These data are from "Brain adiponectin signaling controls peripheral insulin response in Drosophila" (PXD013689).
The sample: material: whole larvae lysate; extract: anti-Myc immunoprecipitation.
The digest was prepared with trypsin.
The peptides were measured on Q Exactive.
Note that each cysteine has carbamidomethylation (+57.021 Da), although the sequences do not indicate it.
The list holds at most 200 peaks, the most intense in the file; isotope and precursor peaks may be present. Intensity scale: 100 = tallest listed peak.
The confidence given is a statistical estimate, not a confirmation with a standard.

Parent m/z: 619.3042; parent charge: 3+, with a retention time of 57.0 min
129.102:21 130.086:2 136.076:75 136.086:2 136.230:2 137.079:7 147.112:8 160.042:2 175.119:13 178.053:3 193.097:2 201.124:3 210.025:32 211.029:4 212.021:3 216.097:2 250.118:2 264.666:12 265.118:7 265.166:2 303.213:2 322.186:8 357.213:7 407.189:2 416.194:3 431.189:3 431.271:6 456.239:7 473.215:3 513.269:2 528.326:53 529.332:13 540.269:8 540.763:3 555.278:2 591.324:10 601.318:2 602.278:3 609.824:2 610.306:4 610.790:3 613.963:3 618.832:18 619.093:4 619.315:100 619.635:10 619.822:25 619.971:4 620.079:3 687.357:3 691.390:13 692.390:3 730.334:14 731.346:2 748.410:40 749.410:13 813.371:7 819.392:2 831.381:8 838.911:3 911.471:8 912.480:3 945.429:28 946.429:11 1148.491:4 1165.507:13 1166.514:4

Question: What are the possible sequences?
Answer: LTRDEDTNYGYPQKR 0.99

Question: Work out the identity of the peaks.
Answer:
| m/z | ion |
|---|---|
| 136.076 | imm. Y |
| 528.326 | y4+ |
| 748.410 | y6+ |
| 945.429 | b8+ |
| 730.334 | b6+ |
| 749.410 | y6+ iso1 |
| 529.332 | y4+ iso1 |
| 175.119 | y1+ |
| 1165.507 | b10+ |
| 691.390 | y5+ |
| 264.666 | y4++ |
| 946.429 | b8+ iso1 |
| 831.381 | b7+ |
| 911.471 | y7+ |
| 813.371 | b7-H2O+ |
| 456.239 | y7++ |
| 137.079 | imm. Y iso1 |
| 431.271 | y3+ |
| 1148.491 | b10-NH3+ |
| 1166.514 | b10+ iso1 |
| 912.480 | y7+ iso1 |
| 473.215 | b8++ |
| 692.390 | y5+ iso1 |
| 416.194 | b7++ |
| 265.166 | y4++ iso1 |
| 216.097 | int. TN |
| 407.189 | b7-H2O++ |
| 303.213 | y2+ |

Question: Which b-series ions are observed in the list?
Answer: b6, b7, b8 and b10.